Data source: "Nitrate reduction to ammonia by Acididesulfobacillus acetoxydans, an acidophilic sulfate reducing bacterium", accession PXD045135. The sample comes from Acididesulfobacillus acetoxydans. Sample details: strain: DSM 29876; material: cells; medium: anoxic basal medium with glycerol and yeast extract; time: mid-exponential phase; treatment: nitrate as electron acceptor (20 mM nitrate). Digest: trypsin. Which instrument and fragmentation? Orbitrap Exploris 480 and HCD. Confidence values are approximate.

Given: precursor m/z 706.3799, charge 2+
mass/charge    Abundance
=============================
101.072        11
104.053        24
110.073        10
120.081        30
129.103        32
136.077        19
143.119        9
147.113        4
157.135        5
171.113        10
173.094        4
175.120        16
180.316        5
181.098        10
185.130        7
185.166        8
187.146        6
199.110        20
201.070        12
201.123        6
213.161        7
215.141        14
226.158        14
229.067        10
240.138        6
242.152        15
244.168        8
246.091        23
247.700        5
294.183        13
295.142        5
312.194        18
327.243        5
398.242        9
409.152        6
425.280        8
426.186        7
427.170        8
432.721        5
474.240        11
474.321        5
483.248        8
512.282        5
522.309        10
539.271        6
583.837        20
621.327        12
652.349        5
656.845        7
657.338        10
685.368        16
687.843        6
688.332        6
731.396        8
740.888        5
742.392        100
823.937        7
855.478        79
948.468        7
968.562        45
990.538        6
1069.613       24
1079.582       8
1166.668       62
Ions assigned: 742.392 = y6, 855.478 = y7, 1166.668 = y10, 968.562 = y8, 120.081 = imm. F, 1069.613 = y9, 104.053 = imm. M, 246.091 = b2, 199.110 = internal-PT, 583.837 = y10^2+, 136.077 = imm. Y, 312.194 = internal-PTL, 685.368 = y5, 175.120 = y1, 215.141 = internal-TL, 294.183 = internal-PTL-H2O, 229.067 = b2-NH3, 181.098 = internal-PT-H2O, 171.113 = internal-LG, 522.309 = y4, 143.119 = internal-LG-CO, 427.170 = b4-NH3, 425.280 = internal-PTLL, 426.186 = b4-H2O, 187.146 = internal-TL-CO, 539.271 = b5-H2O, 652.349 = b6-H2O
Ranked matches: {"MNPTLLGYTFVR": "near certain"}
Mods: none | Elemental formula: C65H102N16O17S | Precursor mass error: +8.7 ppm | Matched intensity: 67% | Bond coverage: 8 of 11 | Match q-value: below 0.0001 | Protein match: Selenate reductase, YgfK subunit (DEACI_0297, A0A8S0Y4I8) | Protein positions: 245-256 | Organism: Acididesulfobacillus acetoxydans